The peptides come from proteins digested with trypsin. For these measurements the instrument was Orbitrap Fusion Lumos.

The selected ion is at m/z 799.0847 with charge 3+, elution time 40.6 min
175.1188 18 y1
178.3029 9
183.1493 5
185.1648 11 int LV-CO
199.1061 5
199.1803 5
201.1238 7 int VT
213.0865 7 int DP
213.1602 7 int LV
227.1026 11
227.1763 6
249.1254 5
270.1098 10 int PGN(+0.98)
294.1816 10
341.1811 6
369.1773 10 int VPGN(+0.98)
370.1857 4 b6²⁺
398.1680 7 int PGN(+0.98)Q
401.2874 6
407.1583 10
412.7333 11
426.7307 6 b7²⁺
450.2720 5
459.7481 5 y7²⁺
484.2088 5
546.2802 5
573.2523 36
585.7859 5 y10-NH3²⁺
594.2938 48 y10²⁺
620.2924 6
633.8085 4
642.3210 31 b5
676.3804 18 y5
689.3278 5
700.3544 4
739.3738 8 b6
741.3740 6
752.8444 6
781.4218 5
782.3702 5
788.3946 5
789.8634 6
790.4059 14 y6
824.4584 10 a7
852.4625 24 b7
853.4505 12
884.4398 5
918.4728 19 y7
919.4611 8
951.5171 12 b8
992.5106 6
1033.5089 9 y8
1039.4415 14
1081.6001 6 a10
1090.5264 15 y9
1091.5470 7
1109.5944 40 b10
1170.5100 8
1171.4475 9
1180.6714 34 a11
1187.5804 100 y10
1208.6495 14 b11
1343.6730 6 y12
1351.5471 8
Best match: IQREDPLVTGVPGN(+0.98)QNPFKER
Certainty: 80%
Other contenders: IQREDPLVTGVPGNQN(+0.98)PFKER - 15%
Positional isomers that this scan does not fully resolve.
Neutral mass: 2394.232 Da